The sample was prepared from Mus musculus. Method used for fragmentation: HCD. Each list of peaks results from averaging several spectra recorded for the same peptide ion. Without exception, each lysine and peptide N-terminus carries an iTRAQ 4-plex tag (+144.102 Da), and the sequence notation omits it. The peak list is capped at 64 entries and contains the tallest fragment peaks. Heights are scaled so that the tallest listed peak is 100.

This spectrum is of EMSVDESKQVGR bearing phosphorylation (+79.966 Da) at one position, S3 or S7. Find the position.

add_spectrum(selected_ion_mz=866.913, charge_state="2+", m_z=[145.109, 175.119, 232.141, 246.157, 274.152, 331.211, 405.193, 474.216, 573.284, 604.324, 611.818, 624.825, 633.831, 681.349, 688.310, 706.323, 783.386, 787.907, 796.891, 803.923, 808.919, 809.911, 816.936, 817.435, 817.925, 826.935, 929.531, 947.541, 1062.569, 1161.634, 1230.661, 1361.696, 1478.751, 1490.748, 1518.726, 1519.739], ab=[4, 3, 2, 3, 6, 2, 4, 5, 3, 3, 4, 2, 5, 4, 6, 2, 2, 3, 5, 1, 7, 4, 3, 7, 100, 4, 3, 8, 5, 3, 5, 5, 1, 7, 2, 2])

The modification is located at S3, i.e. EMS(+79.97)VDESKQVGR. A fit to y7 at 947.541, y8 at 1062.569 and y9 at 1161.634 is obtained with S3 and not with S7.

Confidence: 99%
What each peak is: 175.119: y1 +R; 232.141: y2 +G; 331.211: y3 +V; 947.541: y7; 1062.569: y8 +D; 1161.634: y9 +V; 274.152: b1 +E; 405.193: b2 +M; 929.531: y7-H2O; 1230.661: y10-H3PO4; 1361.696: y11-H3PO4; 681.349: y11-H3PO4 2+; 474.216: b3-H3PO4; 573.284: b4-H3PO4; 688.310: b5-H3PO4; 246.157: a1; 817.925: precursor-H3PO4 2+; 145.109: whole tag